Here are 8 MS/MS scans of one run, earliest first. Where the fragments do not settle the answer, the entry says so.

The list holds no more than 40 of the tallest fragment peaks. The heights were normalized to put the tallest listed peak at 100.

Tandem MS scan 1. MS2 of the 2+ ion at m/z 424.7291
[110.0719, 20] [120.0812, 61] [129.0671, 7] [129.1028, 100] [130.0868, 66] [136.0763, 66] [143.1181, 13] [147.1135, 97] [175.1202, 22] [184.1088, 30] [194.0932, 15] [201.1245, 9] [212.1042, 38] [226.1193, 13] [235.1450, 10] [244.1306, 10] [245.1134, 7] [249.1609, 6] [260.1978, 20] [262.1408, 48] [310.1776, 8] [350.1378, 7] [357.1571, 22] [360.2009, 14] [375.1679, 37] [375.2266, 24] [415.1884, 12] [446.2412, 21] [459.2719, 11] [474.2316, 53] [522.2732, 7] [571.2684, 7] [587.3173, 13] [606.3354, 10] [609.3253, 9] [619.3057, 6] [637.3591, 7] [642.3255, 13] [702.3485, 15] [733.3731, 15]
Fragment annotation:
- 147.1135: y1
- 262.1408: y2
- 375.2266: y3
- 637.3591: y5
- 212.1042: b2
- 375.1679: b3
- 474.2316: b4
- 587.3173: b5
- 702.3485: b6
- 129.1028: y1-H2O
- 130.0868: y1-NH3
- 244.1306: y2-H2O
- 245.1134: y2-NH3
- 310.1776: y5-H2O^2
- 194.0932: b2-H2O
- 357.1571: b3-H2O
- 184.1088: a2
- 446.2412: a4
- 136.0763: Imm-Y
Candidate sequences:
- QT(-18.01)YVLDK (prob. 90%)
Mass error: -0.4 ppm; Neutral mass: 847.444 Da; Order not fixed by the main ion series: Q1-T2

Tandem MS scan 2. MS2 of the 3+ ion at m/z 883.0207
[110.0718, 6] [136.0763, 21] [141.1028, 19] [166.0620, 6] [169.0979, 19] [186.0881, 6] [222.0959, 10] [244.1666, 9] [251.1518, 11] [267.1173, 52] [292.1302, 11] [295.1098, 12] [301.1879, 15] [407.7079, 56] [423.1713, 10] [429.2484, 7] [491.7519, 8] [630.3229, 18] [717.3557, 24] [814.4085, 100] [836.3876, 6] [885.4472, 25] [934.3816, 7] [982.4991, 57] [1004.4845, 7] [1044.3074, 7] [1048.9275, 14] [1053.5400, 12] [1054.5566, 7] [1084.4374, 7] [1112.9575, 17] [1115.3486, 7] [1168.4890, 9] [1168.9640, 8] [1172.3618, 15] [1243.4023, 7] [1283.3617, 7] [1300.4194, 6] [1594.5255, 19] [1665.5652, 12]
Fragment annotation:
- 244.1666: y2
- 301.1879: y3
- 429.2484: y5
- 630.3229: y8
- 717.3557: y9
- 814.4085: y10
- 407.7079: y10^2
- 885.4472: y11
- 982.4991: y12
- 491.7519: y12^2
- 1053.5400: y13
- 934.3816: y21^2
- 1048.9275: y24^2
- 1084.4374: y25^2
- 1112.9575: y26^2
- 295.1098: b2
- 423.1713: b3
- 1594.5255: b16
- 1665.5652: b17
- 267.1173: a2
- 141.1028: int(AP-CO)
- 169.0979: int(AP)
- 186.0881: int(QG)
- 292.1302: int(YQ)
- 136.0763: Imm-Y
Candidate sequences:
- MYQGAGGDMGGAMDDDAPAPSGGSGAGPK and a sodium ion in place of a proton (+21.982 Da), position not fixed by the fragments (prob. 90%)
Neutral mass: 2646.040 Da

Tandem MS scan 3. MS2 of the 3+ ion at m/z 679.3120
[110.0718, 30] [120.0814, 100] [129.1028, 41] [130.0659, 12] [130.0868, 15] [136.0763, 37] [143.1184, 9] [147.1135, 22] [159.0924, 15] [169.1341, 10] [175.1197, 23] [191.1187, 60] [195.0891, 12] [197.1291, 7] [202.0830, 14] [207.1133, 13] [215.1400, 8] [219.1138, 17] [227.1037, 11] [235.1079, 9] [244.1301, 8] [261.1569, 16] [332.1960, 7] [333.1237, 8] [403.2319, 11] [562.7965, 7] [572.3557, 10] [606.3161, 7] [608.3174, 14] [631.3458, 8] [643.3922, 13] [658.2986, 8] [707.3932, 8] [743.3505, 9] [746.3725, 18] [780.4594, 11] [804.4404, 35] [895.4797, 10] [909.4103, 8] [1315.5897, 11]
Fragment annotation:
- 147.1135: y1
- 261.1569: y2
- 332.1960: y3
- 403.2319: y4
- 631.3458: y6
- 1315.5897: y12
- 658.2986: y12^2
- 743.3505: y14^2
- 909.4103: y17^2
- 219.1138: b2
- 129.1028: y1-H2O
- 130.0868: y1-NH3
- 244.1301: y2-NH3
- 191.1187: a2
- 202.0830: int(SN)
- 207.1133: int(FS-CO)
- 235.1079: int(FS)
- 333.1237: int(SNM)
- 120.0814: Imm-F
- 136.0763: Imm-Y
Candidate sequences:
- AFSNMAVGYNNVDVEAANK with a sodium ion in place of a proton (+21.982 Da) (unlocalised) (prob. 40%)
Neutral mass: 2034.914 Da

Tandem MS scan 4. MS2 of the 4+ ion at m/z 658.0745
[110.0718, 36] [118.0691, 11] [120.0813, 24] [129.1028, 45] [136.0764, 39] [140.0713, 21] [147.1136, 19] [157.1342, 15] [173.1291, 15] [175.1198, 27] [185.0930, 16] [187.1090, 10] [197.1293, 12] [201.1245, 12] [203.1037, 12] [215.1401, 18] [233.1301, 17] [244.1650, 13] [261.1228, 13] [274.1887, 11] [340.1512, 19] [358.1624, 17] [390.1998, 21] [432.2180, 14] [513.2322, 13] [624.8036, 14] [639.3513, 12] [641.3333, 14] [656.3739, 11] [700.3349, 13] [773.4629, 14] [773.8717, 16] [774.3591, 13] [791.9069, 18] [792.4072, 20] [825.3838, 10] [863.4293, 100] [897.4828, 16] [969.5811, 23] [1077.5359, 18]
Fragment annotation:
- 175.1198: y1
- 897.4828: y7
- 700.3349: y11^2
- 773.8717: y12^2
- 390.1998: y6-NH3^2
- 203.1037: a2
- 110.0718: Imm-H
- 120.0813: Imm-F
- 136.0764: Imm-Y
Candidate sequences:
- ETPYLTHQIFN(+0.98)SYHTEHELLR (prob. 55%)
Neutral mass: 2628.269 Da

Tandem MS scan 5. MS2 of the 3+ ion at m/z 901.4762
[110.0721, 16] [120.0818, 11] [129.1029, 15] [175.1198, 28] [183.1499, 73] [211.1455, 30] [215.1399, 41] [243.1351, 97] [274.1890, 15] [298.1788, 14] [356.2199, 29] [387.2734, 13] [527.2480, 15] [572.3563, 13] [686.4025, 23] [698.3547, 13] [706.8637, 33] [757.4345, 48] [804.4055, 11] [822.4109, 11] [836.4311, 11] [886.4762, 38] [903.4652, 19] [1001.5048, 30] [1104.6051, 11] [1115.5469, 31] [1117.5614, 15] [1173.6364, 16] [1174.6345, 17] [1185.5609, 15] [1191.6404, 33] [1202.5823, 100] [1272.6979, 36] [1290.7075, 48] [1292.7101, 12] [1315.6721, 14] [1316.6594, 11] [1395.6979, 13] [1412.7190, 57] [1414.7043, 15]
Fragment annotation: -
Candidate sequences: not identified
Neutral mass: 2701.407 Da

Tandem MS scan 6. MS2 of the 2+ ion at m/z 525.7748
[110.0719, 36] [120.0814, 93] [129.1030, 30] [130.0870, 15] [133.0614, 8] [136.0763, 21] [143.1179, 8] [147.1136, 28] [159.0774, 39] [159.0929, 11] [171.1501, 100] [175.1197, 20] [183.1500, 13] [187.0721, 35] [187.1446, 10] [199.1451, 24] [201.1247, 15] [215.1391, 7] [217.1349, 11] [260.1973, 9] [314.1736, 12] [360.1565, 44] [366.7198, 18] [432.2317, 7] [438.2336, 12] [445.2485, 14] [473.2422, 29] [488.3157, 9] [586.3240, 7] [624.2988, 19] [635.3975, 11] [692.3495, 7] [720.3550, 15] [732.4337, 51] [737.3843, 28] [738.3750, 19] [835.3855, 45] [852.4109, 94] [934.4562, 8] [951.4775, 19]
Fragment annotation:
- 147.1136: y1
- 260.1973: y2
- 488.3157: y4
- 732.4337: y6
- 366.7198: y6^2
- 187.0721: b2
- 129.1030: y1-H2O
- 130.0870: y1-NH3
- 159.0774: a2
- 360.1565: int(PFD)
- 473.2422: int(PFDL)
- 586.3240: int(PFDLL)
- 120.0814: Imm-F
Candidate sequences:
- DAMPFDLLK selected as M+1 (prob. 90%)
Neutral mass: 1049.535 Da (M+1 peak); Order not fixed by the main ion series: D1-A2, P4-F5, D6-L7

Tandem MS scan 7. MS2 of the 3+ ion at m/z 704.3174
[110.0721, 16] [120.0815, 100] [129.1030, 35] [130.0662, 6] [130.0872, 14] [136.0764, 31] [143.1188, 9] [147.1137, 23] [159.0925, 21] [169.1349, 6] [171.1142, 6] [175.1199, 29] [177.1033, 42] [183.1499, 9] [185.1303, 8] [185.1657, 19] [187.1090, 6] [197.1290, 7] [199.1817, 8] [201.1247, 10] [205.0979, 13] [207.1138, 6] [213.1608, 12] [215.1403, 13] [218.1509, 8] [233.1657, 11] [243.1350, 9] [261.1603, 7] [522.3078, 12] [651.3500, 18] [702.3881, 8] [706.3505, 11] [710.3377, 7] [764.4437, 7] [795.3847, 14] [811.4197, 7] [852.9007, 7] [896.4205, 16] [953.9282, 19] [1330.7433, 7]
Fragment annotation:
- 175.1199: y1
- 522.3078: y4
- 651.3500: y5
- 764.4437: y6
- 710.3377: y12^2
- 795.3847: y14^2
- 852.9007: y15^2
- 896.4205: y16^2
- 953.9282: y17^2
- 205.0979: b2
- 177.1033: a2
- 143.1188: int(AV-CO)
- 171.1142: int(AV)
- 197.1290: int(TI-H2O)
- 201.1247: int(SL)
- 215.1403: int(TI)
- 243.1350: int(IE)
- 120.0815: Imm-F
Candidate sequences:
- GFDSDAVEASMNTIEFSLR with a sodium ion in place of a proton (+21.982 Da); the site is not settled (prob. 90%)
Neutral mass: 2109.930 Da

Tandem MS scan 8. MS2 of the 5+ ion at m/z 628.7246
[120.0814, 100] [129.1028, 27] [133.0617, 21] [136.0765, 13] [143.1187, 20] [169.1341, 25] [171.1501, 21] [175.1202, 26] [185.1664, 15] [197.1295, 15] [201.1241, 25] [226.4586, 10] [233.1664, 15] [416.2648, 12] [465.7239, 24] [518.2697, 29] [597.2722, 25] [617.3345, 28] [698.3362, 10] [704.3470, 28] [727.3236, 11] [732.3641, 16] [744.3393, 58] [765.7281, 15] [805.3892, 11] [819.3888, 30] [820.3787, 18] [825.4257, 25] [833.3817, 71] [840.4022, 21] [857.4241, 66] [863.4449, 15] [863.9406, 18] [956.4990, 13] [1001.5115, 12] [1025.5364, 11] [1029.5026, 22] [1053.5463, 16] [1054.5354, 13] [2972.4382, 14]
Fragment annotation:
- 175.1202: y1
- 518.2697: y5
- 617.3345: y6
- 819.3888: y16^2
- 704.3470: y20^3
- 765.7281: y22^3
- 732.3641: b7
- 171.1501: a2
- 120.0814: Imm-F
Candidate sequences:
- VVM(+15.99)ASDLLALTMLKPPGEFGADIVVGSAQR and a potassium ion in place of a proton (+37.956 Da), position not fixed by the fragments (prob. 35%)
Neutral mass: 3138.587 Da

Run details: enzyme=trypsin. Spectra were acquired by HCD fragmentation.